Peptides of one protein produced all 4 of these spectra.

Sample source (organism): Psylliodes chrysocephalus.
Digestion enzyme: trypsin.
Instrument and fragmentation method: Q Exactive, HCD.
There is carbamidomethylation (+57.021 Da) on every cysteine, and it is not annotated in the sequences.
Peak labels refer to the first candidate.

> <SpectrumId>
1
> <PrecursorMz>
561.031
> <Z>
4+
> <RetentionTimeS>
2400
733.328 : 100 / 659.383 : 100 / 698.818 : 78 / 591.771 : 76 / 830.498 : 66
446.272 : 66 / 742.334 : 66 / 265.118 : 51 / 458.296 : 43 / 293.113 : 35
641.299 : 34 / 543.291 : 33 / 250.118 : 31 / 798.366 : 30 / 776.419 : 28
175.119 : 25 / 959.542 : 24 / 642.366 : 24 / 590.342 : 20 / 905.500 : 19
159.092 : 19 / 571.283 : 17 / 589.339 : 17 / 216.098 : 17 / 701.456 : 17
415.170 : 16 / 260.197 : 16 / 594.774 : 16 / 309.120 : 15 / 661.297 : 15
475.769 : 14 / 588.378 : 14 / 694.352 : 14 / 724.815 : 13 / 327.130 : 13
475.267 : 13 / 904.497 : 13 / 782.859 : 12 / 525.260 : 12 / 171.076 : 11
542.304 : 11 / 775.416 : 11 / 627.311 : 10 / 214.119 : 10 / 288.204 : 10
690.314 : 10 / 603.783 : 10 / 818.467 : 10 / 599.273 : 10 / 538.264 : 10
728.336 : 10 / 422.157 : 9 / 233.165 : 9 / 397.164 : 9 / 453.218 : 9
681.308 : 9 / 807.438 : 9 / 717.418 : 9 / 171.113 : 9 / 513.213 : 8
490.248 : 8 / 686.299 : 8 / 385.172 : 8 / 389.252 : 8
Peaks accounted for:
y1	175.119
internal VN	214.119
a2	250.118
y2	288.204
internal PTAD	385.172
y3	389.252
b3-18	397.164
b3	415.170
y4	446.272
y5-18	542.304
y5-17	543.291
b10(2+)	591.771
b11(2+)	641.299
y6-17	642.366
y6	659.383
b12-17(2+)	690.314
b12(2+)	698.818
b13-18(2+)	733.328
b13(2+)	742.334
b14-18(2+)	782.859
b6	798.366
Best hit: NYHFVHPTADVDSVVNGTIR, 99%

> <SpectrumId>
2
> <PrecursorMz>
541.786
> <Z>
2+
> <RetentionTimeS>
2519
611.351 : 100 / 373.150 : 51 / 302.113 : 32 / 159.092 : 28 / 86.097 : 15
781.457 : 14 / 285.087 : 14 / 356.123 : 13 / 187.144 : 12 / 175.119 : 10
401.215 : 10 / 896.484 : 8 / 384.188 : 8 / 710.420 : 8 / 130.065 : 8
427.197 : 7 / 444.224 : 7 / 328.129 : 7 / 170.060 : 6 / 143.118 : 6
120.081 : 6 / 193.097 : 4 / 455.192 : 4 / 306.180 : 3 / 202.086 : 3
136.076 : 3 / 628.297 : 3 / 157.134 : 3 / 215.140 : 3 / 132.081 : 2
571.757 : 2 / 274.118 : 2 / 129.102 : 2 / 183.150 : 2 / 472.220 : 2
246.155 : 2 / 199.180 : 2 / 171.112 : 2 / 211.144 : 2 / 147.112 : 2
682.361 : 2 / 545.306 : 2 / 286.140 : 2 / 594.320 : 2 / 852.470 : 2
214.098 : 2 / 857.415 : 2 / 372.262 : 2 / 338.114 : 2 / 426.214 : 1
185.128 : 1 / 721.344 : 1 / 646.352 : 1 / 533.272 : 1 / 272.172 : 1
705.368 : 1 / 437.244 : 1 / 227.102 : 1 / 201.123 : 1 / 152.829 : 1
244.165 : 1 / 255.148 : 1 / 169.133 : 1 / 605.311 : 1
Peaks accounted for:
imm(L/I)	86.097
internal AV-28	143.118
imm(W)	159.092
internal AV	171.112
y1	175.119
internal PI-28	183.150
internal PI	211.144
internal PE	227.102
a2	274.118
internal DAV	286.140
b2	302.113
y5(2+)	306.180
b3	373.150
y3-17	384.188
y3	401.215
a4	444.224
b4	472.220
precursor-17(2+)	533.272
y5-17	594.320
y5	611.351
b6	682.361
y6	710.420
y7	781.457
y8	896.484
Best hit: WDAVPIPER, 99%

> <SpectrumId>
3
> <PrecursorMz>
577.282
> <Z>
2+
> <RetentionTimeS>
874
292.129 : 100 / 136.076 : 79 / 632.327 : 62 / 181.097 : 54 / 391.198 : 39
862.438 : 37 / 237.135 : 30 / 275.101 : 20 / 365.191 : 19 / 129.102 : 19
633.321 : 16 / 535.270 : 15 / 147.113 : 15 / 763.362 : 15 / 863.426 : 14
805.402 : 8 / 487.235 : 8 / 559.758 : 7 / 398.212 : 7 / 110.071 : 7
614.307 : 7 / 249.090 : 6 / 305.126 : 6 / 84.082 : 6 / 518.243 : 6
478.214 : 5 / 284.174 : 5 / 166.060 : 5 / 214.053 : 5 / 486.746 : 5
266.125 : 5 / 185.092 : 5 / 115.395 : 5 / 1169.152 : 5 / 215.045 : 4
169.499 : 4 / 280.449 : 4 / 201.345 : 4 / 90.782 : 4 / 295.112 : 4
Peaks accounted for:
imm(K-17)	84.082
imm(H)	110.071
y1-18	129.102
imm(Y)	136.076
y1	147.113
b2-17	275.101
y2	284.174
b2	292.129
b3	391.198
y3	398.212
y8-17(2+)	487.235
y4-17	518.243
y4	535.270
y5	632.327
y6	763.362
y7	862.438
Best hit: YQVMPHNHK, 99%

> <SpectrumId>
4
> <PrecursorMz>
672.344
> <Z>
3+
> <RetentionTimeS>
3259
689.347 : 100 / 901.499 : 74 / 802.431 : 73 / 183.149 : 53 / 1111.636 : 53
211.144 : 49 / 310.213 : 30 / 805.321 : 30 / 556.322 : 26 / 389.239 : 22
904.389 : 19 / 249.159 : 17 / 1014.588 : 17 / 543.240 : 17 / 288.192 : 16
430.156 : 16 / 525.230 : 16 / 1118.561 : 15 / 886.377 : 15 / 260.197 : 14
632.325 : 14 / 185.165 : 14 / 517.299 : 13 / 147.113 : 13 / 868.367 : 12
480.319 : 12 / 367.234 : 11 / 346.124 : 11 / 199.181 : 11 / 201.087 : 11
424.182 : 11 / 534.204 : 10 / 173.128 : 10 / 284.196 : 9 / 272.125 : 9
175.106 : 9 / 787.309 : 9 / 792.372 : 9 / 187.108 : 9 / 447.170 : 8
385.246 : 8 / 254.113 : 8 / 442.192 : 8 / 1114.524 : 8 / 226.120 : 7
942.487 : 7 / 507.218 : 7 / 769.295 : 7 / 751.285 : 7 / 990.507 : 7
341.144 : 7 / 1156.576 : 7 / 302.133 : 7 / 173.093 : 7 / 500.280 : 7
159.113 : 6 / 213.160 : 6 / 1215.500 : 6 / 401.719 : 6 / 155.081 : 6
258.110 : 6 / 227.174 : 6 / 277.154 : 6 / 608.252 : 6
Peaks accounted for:
y1	147.113
a2	173.093
internal PI-28	183.149
internal IV-28	185.165
b2	201.087
internal PI	211.144
internal IV	213.160
b3-18	254.113
internal QE	258.110
y2	260.197
b3	272.125
internal VPI	310.213
b4-18	341.144
internal TED	346.124
y3	389.239
y7(2+)	401.719
internal GDQE	430.156
b5-18	442.192
internal TTED	447.170
internal PIVIG	480.319
y4	517.299
b6-18	543.240
y10(2+)	556.322
y5	632.325
y6	689.347
b8-18	787.309
y7	802.431
b8	805.321
b9-18	886.377
y8	901.499
b9	904.389
y9	1014.588
y10	1111.636
b11	1114.524
Best hit: EAASTTEDVPIVIGDQEIK, 99%

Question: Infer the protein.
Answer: Multifunctional fusion protein (PSYICH_LOCUS15693, A0A9P0GGQ2).

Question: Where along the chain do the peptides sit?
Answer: EAASTTEDVPIVIGDQEIK (59-77), YQVMPHNHK (83-91), WDAVPIPER (119-127), NYHFVHPTADVDSVVNGTIR (324-343).

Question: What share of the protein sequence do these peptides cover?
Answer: Residues covered: 57; residues in the protein: 568; coverage: 10%.